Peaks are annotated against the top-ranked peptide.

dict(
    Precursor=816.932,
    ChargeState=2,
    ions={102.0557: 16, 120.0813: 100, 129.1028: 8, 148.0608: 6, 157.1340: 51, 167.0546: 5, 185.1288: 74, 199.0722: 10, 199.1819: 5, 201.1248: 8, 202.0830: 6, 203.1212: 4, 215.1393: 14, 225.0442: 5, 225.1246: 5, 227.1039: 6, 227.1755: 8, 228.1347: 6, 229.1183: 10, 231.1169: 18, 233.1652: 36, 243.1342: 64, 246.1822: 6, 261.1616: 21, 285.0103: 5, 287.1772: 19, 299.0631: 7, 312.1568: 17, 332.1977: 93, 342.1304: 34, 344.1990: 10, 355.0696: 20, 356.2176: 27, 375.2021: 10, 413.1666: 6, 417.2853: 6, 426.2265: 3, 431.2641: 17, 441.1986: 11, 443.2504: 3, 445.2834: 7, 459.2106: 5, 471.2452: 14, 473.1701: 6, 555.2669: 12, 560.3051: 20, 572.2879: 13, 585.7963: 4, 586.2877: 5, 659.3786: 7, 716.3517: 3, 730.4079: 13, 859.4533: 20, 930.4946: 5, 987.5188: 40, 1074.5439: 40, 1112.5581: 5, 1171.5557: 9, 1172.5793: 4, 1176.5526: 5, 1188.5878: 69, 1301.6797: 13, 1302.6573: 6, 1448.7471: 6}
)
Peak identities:
y2+ 246.1822
y4+ 431.2641
y5+ 560.3051
y6+ 659.3786
y7+ 730.4079
y8+ 859.4533
y9+ 930.4946
y10+ 987.5188
y11+ 1074.5439
y12+ 1188.5878
y13+ 1301.6797
y14+ 1448.7471
b2+ 185.1288
b3+ 332.1977
b4+ 445.2834
y1-H2O+ 129.1028
y12-NH3+ 1171.5557
y12-H2O++ 585.7963
y12-NH3++ 586.2877
y14-NH3++ 716.3517
a2+ 157.1340
a4+ 417.2853
int VE-CO 201.1248
int NS 202.0830
int LN 228.1347
int VE 229.1183
int IF-CO 233.1652
int IF 261.1616
int FLN 375.2021
imm(E) 102.0557
imm(F) 120.0813
Proposed sequence: AIFLNSGAEAVENAVK - 0.99
Elemental formula: C72H117N19O24 | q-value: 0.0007 | Order taken from the database: A1-I2, N13-A14, V15-K16

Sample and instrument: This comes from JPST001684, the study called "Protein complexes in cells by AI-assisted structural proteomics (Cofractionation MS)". Source species: Bacillus subtilis subsp. subtilis str. 168. The sample: strain: 168. Digestion was done with trypsin. Spectrometer: Q Exactive.